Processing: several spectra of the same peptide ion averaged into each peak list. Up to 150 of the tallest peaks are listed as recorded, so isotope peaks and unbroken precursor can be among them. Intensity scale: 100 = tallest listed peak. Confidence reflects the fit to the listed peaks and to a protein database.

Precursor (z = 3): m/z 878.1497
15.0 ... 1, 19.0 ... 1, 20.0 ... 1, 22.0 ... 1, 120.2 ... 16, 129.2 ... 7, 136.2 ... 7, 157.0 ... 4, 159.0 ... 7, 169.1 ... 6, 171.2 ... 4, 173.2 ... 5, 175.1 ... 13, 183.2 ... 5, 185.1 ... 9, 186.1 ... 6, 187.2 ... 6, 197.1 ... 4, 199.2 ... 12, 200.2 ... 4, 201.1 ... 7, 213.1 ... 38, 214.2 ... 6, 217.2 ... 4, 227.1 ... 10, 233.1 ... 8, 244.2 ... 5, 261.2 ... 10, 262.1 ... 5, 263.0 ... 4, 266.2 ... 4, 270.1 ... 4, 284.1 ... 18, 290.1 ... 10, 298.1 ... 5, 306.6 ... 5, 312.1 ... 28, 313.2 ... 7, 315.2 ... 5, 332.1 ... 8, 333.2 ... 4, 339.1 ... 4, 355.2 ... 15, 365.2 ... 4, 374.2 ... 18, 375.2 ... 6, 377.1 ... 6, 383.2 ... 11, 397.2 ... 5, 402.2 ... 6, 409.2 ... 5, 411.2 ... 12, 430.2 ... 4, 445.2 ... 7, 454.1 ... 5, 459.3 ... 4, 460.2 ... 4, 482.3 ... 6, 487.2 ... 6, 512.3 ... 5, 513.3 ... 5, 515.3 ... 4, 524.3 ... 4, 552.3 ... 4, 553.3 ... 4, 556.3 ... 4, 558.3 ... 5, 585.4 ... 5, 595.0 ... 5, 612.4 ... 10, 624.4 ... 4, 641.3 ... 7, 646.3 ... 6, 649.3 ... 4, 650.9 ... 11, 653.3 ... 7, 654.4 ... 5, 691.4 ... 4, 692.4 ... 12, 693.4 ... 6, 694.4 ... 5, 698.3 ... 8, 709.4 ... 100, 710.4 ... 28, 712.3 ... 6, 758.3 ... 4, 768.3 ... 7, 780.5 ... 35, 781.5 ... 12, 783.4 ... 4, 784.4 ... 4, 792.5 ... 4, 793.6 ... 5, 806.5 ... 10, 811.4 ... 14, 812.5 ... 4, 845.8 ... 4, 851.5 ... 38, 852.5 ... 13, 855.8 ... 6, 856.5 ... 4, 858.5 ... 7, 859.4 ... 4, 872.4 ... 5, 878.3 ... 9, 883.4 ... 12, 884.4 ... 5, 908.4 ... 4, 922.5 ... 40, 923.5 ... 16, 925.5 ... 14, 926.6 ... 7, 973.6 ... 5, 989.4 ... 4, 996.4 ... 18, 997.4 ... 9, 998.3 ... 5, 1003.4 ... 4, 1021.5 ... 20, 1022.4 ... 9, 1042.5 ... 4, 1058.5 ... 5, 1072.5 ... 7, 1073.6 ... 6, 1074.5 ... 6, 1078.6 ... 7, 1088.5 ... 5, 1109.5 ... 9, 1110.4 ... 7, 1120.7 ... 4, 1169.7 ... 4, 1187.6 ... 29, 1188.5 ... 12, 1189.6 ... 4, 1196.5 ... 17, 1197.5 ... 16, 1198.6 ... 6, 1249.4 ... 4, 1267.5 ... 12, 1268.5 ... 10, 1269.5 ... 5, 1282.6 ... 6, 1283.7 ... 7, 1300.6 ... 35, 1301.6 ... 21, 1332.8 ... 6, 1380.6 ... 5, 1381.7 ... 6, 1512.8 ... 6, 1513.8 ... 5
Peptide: VPTITEGINFDLPDVVAAAPPIAGVR
Conf.: 0.98
Mods: none | Calculated monoisotopic mass: 2631.4272 Da | Explained intensity: 50% | Bonds covered: 22 of 25 | Order taken from the database: P13-D14, A23-V25
Peak annotations: 120.2 immonium F, 169.1 a2, 175.1 y1, 197.1 b2, 298.1 b3, 355.2 y7++, 383.2 a4, 402.2 y4, 411.2 b4, 512.3 b5, 515.3 y5, 612.4 y6, 641.3 b6, 650.9 b12++, 691.4 y7-H2O, 692.4 y7-NH3, 693.4 y7-NH3 isotope, 698.3 b7, 709.4 y7, 710.4 y7 isotope, 780.5 y8, 781.5 y8 isotope, 806.5 b15++, 811.4 b8, 812.5 b8 isotope, 851.5 y9, 852.5 y9 isotope, 922.5 y10, 923.5 y10 isotope, 925.5 b9, 926.6 b9 isotope, 996.4 y20++, 1021.5 y11, 1022.4 y11 isotope, 1072.5 b10, 1120.7 y12, 1187.6 b11, 1188.5 b11 isotope, 1267.5 y25++, 1282.6 b12-H2O, 1300.6 b12, 1301.6 b12 isotope, 1332.8 y14, 1512.8 b14, 1513.8 b14 isotope

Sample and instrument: Sample organism: Zea mays. Method used for fragmentation: HCD. Fragment m/z values are accurate only to about 0.5.